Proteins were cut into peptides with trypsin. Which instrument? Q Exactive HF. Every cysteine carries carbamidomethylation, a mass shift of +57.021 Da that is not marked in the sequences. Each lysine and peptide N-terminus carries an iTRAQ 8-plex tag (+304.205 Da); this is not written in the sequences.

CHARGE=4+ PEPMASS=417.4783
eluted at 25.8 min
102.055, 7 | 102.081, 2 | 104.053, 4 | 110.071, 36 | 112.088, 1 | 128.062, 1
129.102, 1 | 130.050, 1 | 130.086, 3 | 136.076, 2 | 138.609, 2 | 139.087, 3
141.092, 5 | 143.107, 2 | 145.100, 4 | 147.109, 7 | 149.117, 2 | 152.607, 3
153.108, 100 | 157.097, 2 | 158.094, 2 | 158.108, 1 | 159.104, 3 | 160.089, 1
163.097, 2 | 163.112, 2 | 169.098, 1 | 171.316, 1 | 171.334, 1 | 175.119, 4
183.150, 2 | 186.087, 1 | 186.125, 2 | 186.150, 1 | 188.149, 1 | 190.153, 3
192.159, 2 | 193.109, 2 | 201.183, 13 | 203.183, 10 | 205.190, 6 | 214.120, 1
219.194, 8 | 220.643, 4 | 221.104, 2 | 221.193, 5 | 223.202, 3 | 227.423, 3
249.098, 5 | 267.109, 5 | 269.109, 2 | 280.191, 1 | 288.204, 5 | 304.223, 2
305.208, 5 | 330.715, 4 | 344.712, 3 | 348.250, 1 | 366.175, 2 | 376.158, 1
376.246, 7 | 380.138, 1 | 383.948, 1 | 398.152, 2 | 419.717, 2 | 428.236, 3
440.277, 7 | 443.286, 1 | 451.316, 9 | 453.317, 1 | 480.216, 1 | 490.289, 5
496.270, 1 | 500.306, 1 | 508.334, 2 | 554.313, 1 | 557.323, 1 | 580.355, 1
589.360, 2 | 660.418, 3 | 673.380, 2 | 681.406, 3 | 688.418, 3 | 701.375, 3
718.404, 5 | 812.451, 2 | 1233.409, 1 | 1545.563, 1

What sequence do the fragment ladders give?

For the precursor at m/z 417.4783 in charge state 4+, the neutral mass is 1665.884 Da.

Beginning at water plus a proton (19.018), read the y ions from the C-terminus:
y1 451.316: +432.298 = K(+304.21)
y2 580.355: +129.039 = E
y3 681.406: +101.051 = T
y4 812.451: +131.045 = M
Step from the last y ion to MH+: 854.44 = a stretch of undetermined residues

b ions: N-terminus first, starting mass one proton (1.007):
b1 376.246: +375.239 = A with the terminal +304.21
b2 490.289: +114.043 = N
b3 589.360: +99.071 = V
b4 718.404: +129.044 = E

Given the precursor mass, the b ion at 718.404 and the y ion at 812.451 break bonds that are 137.04 apart: H

Sequence matched: ANVEHMTEK (theoretical mass 1665.897 Da).

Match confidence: 99%
Peak identities: 102.055 (imm(E)) | 104.053 (imm(M)) | 110.071 (imm(H)) | 348.250 (a1) | 366.175 (VEH internal) | 376.246 (b1) | 419.717 (b5-NH3++) | 428.236 (b5++) | 451.316 (y1) | 480.216 (NVEH internal) | 490.289 (b2) | 580.355 (y2) | 589.360 (b3) | 681.406 (y3) | 701.375 (b4-NH3) | 718.404 (b4) | 812.451 (y4)